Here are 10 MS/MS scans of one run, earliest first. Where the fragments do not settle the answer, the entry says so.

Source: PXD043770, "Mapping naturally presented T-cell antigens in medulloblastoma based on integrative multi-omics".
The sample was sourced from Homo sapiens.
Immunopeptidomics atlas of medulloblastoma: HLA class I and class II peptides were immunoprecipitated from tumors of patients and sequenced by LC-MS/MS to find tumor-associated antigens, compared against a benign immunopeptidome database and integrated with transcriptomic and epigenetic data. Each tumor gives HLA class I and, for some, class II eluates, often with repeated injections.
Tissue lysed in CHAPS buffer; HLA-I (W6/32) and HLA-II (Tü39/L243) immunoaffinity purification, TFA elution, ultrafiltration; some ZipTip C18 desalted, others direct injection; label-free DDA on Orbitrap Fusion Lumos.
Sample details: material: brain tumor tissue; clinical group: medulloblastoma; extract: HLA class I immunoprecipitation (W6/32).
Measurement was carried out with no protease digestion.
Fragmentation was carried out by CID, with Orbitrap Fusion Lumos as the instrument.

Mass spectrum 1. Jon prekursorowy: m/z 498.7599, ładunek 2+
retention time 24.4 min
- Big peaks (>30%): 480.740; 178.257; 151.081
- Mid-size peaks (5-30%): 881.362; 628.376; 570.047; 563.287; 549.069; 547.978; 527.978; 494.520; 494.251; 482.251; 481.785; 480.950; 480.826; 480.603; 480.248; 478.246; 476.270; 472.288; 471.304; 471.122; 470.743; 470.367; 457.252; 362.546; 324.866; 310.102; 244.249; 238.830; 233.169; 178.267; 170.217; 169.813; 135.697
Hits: unidentified

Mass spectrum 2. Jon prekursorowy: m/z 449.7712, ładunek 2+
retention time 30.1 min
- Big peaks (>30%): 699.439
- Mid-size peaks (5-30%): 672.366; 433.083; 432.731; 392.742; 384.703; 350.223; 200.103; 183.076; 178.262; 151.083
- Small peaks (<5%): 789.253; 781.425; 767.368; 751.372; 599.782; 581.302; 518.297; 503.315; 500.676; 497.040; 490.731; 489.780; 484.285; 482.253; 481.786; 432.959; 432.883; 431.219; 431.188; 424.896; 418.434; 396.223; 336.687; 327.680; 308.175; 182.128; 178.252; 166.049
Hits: {"AQPVVKASV": "80%"}
Peak labels: 183.076 b2-NH3, 200.103 b2, 350.223 y7++, 396.223 b4, 503.315 y5, 699.439 y7

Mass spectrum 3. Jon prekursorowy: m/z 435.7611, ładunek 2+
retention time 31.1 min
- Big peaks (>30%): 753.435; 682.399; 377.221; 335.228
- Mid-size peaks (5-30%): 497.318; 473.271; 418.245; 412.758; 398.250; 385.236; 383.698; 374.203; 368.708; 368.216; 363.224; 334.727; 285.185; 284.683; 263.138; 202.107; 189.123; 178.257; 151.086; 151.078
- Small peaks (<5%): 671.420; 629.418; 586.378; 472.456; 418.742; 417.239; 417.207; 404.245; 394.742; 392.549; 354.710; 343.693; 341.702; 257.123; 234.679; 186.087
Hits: {"RIGAVGQAV": "95%"}
Peak labels: 186.087 internal GQ, 189.123 y2, 257.123 internal GQA, 341.702 b7++, 368.216 b8-H2O++, 368.708 b8-NH3++, 374.203 y4, 377.221 b8++, 398.250 b4, 473.271 y5, 497.318 b5, 682.399 b7, 753.435 b8

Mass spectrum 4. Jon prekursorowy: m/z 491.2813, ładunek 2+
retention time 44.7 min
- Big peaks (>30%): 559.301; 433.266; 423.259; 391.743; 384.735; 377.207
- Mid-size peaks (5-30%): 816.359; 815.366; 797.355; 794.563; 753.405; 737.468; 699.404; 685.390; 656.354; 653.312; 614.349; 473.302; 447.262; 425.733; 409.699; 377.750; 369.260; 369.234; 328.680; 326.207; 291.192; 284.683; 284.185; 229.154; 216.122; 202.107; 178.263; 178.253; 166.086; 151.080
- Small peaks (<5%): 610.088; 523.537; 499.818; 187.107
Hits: unknown

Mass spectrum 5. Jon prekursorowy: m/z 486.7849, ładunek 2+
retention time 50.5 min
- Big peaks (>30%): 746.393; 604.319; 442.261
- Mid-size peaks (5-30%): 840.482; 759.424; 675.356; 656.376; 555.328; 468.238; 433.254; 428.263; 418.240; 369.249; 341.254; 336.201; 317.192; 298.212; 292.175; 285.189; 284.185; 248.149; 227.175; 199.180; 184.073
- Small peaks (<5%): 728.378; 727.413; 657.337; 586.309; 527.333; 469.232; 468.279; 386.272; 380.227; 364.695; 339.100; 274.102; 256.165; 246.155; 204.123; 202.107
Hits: {"LLAAWTARA": "99%"}
Peak labels: 199.180 a2, 227.175 b2, 246.155 y2, 256.165 internal LAA, 298.212 b3, 317.192 y3, 341.254 a4, 364.695 y7-H2O++, 369.249 b4, 418.240 y4, 433.254 b8-H2O++, 442.261 b8++, 527.333 a5, 555.328 b5, 586.309 y5-H2O, 604.319 y5, 656.376 b6, 675.356 y6, 727.413 b7, 728.378 y7-H2O, 746.393 y7

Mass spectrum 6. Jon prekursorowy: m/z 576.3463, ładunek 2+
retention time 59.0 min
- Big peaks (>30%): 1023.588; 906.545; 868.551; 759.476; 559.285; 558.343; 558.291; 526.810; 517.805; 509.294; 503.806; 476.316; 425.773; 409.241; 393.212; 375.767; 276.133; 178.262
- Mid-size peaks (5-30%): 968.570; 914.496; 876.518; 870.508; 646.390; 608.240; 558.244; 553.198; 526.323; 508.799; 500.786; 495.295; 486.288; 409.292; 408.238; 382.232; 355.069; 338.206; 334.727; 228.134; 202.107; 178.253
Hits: {"KFKELIFQV": "99%"}
Peak labels: 228.134 y2-H2O, 393.212 y3, 508.799 b8-H2O++, 509.294 b8-NH3++, 517.805 b8++, 646.390 b5, 759.476 b6, 876.518 y7, 906.545 b7, 1023.588 y8

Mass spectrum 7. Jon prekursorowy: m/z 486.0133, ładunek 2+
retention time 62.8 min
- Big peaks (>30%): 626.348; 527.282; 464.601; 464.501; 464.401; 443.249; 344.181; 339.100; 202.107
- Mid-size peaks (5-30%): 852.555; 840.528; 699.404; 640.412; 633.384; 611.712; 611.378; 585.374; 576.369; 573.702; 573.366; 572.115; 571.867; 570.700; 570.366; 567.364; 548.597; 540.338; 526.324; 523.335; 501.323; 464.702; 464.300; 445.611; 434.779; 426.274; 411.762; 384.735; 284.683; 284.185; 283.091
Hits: no confident match

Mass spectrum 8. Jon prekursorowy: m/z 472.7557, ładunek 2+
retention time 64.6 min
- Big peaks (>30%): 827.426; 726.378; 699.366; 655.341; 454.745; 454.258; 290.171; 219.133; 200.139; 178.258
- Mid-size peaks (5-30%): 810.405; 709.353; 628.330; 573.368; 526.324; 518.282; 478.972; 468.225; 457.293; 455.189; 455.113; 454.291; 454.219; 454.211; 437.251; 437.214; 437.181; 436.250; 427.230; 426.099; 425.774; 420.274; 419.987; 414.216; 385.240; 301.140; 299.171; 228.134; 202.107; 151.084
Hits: {"NLAQDLATV": "99%"}
Peak labels: 200.139 a2, 219.133 y2, 228.134 b2, 290.171 y3, 299.171 b3, 385.240 y4-H2O, 427.230 b4, 518.282 y5, 628.330 y6-H2O, 655.341 b6, 699.366 y7-H2O, 709.353 b7-NH3, 726.378 b7, 810.405 b8-NH3, 827.426 b8

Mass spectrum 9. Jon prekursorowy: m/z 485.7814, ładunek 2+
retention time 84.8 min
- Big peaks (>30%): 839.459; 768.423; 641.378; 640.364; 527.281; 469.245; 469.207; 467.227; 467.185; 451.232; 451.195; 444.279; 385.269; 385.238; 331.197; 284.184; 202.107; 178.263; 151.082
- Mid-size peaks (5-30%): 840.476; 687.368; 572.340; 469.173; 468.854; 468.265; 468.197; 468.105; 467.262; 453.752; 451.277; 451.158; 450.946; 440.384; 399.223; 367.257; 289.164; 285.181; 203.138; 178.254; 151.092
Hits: {"GLLDQIQAL": "95%"}
Peak labels: 203.138 y2, 331.197 y3, 399.223 b4, 444.279 y4, 527.281 b5, 572.340 y5, 640.364 b6, 687.368 y6, 768.423 b7, 839.459 b8

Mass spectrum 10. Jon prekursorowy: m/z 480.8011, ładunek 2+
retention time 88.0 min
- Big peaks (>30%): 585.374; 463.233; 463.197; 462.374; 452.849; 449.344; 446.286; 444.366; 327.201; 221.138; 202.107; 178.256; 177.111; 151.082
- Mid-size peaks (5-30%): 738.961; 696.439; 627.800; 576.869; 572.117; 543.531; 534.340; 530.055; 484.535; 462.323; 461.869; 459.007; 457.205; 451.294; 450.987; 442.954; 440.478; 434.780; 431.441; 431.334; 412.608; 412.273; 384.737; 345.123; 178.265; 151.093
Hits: unassigned